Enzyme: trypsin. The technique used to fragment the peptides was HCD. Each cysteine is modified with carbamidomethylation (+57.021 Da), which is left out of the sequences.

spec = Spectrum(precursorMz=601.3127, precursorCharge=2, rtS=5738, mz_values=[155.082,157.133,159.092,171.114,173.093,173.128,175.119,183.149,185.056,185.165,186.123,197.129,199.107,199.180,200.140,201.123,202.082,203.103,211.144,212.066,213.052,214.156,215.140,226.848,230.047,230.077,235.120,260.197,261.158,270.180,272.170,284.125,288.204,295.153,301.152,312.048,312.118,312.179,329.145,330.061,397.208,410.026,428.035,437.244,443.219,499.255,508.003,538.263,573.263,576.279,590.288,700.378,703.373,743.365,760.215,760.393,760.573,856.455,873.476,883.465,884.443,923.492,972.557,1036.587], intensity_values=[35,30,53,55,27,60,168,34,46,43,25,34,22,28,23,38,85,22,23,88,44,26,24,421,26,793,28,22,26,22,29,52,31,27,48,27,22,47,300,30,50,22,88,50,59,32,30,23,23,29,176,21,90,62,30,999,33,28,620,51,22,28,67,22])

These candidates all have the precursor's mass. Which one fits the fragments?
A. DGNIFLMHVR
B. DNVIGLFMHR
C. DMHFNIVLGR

DNVIGLFMHR, labeled B. Tally of matched b and y ions: 1 for A, 12 for B and 1 for C.

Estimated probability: 99%
Ions assigned: int(IG) at 171.114, y1+ at 175.119, a2+ at 202.082, b2-H2O+ at 212.066, b2-NH3+ at 213.052, b2+ at 230.077, int(LF) at 261.158, int(VIG) at 270.180, y2-NH3+ at 295.153, a3+ at 301.152, b3-NH3+ at 312.118, y2+ at 312.179, b3+ at 329.145, y7++ at 437.244, y3+ at 443.219, b5+ at 499.255, y4-NH3+ at 573.263, y4+ at 590.288, y5+ at 703.373, y6-NH3+ at 743.365, y6+ at 760.393, y7-NH3+ at 856.455, y7+ at 873.476, y8+ at 972.557